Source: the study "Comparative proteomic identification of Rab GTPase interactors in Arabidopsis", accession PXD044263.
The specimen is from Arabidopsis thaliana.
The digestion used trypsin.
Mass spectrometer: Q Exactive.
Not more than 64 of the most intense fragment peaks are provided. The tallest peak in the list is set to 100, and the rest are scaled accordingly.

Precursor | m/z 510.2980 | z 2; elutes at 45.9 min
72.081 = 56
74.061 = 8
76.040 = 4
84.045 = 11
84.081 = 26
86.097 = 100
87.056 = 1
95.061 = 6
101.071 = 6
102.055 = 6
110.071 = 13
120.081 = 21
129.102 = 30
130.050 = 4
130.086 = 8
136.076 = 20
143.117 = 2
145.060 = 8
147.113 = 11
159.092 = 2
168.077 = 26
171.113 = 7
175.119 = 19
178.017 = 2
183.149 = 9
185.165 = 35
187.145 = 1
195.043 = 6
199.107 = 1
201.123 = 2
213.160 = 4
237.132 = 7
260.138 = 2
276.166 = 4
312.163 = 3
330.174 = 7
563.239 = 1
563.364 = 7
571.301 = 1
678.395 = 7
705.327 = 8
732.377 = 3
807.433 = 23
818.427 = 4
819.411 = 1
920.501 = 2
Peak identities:
  72.081 V immonium
  84.045 E-H2O immonium
  84.081 K-NH3 immonium
  86.097 L/I immonium
  102.055 E immonium
  120.081 F immonium
  175.119 y1
  185.165 a2
  213.160 b2
  563.364 y4
  678.395 y5
  807.433 y6
Putative peptide: VIEDFKLR, probability 0.98
PTMs: none
Chemical formula: C47H78N12O13
Mass error: +0.3 ppm
Explained intensity: 59%
Bonds covered: 4 of 7
Precursor neutral mass: 1018.581 Da